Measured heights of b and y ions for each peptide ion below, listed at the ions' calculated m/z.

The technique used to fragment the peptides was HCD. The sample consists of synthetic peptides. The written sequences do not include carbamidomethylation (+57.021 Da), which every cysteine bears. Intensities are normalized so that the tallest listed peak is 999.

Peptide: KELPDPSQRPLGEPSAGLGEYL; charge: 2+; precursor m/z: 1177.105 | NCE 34
132.102 | 27 y1; 258.145 | 140 b2; 295.165 | 276 y2; 371.229 | 721 b3; 468.282 | 13 b4; 481.229 | 18 y4;
583.309 | 999 b5; 651.335 | 41 y6; 722.372 | 38 y7; 724.381 | 47 b13²⁺; 767.393 | 22 b7; 816.423 | 22 b15²⁺;
851.942 | 72 b16²⁺; 880.452 | 147 b17²⁺; 885.955 | 64 y17²⁺; 895.452 | 25 b8; 906.457 | 248 y9; 936.994 | 148 b18²⁺;
965.505 | 87 b19²⁺; 991.995 | 109 y19²⁺; 1030.026 | 277 b20²⁺; 1048.537 | 54 y20²⁺; 1051.553 | 83 b9; 1111.558 | 102 b21²⁺;
1261.690 | 38 b11; 1302.658 | 31 y13; 1318.711 | 16 b12; 1447.754 | 80 b13; 1458.759 | 20 y14; 1770.902 | 17 y17

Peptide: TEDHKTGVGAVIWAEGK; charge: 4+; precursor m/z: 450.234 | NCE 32
147.113 | 321 y1; 204.134 | 606 y2; 231.098 | 111 b2; 238.114 | 14 b6³⁺; 295.650 | 32 y5²⁺; 333.177 | 315 y3;
346.124 | 28 b3; 352.192 | 18 y6²⁺; 404.214 | 899 y4; 434.712 | 76 b8²⁺; 463.222 | 69 b9²⁺; 483.183 | 56 b4;
498.741 | 708 b10²⁺; 523.279 | 20 y15³⁺; 548.275 | 373 b11²⁺; 590.293 | 999 y5; 604.817 | 58 b12²⁺; 703.377 | 135 y6;
712.326 | 79 b6; 802.446 | 23 y7; 868.416 | 61 b8; 925.437 | 24 b9; 996.474 | 301 b10; 1095.543 | 82 b11

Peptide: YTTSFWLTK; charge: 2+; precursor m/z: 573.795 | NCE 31
147.113 | 126 y1; 248.160 | 243 y2; 265.118 | 309 b2; 361.245 | 208 y3; 391.216 | 9 y6²⁺; 441.740 | 7 y7²⁺;
453.198 | 6 b4; 547.324 | 260 y4; 694.392 | 244 y5; 781.424 | 367 y6; 786.346 | 5 b6; 882.472 | 999 y7;
983.520 | 425 y8

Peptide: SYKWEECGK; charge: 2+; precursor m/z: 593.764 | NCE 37
147.113 | 128 y1; 204.134 | 285 y2; 251.103 | 60 b2; 364.165 | 724 y3; 379.198 | 23 b3; 468.716 | 175 y7²⁺;
493.208 | 440 y4; 550.247 | 24 y8²⁺; 565.277 | 74 b4; 622.250 | 512 y5; 694.320 | 32 b5; 808.329 | 999 y6;
823.362 | 18 b6; 936.424 | 297 y7

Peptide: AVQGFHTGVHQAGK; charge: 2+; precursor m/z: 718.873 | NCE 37
147.113 | 476 y1; 171.113 | 464 b2; 204.134 | 671 y2; 275.171 | 999 y3; 356.193 | 484 b4; 403.230 | 273 y4;
540.289 | 939 y5; 541.281 | 234 y10²⁺; 581.791 | 206 b11²⁺; 640.320 | 257 b6; 696.379 | 492 y7; 797.426 | 950 y8;
897.458 | 586 b9; 934.485 | 882 y9; 1034.517 | 307 b10; 1138.575 | 484 y11; 1162.575 | 208 b11